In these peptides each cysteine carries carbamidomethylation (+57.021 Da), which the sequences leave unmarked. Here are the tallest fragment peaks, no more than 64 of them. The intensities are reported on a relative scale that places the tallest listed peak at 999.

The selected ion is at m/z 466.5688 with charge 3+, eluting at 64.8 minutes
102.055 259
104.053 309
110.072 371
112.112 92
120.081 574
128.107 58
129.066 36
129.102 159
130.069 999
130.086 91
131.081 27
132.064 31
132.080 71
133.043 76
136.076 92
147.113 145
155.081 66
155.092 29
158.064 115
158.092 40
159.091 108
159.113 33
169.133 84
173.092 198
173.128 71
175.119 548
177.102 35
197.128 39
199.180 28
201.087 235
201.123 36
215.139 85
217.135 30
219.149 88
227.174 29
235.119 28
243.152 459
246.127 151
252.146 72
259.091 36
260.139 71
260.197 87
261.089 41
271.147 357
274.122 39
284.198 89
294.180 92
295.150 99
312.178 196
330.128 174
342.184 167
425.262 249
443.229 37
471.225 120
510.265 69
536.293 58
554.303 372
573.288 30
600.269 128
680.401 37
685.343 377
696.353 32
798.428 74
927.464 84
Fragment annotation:
175.119 y1 +R
312.178 y2 +H
425.262 y3 +I
554.303 y4 +E
685.343 y5 +M
798.428 y6 +I
927.464 y7 +E
158.064 b1 +[Delta:H(2)C(2)]-M
271.147 b2 +I
342.184 b3 +A
471.225 b4 +E
600.269 b5 +E
158.092 y1-NH3
295.150 y2-NH3
536.293 y4-H2O
130.069 a1
243.152 a2
443.229 a4
173.092 AE-CO internal
201.087 AE internal
259.091 EE internal
261.089 ME internal
330.128 AEE internal
102.055 Imm-E
104.053 Imm-M
110.072 Imm-H
Peptide: [Delta:H(2)C(2)]-MIAEEIMEIHR
Match confidence: 90%
Theoretical neutral mass: 1396.6843 Da; Error: +0.2 ppm; Share of listed intensity explained: 67%; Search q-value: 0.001; From protein: Basic helix-loop-helix ARNT-like protein 1 (BMAL1, O00327); Residues: 498-508; Taxon: Homo sapiens; Residues the ladder does not order: none

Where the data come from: Species of origin: Homo sapiens. Digested with trypsin. Instrument: Q Exactive, HCD.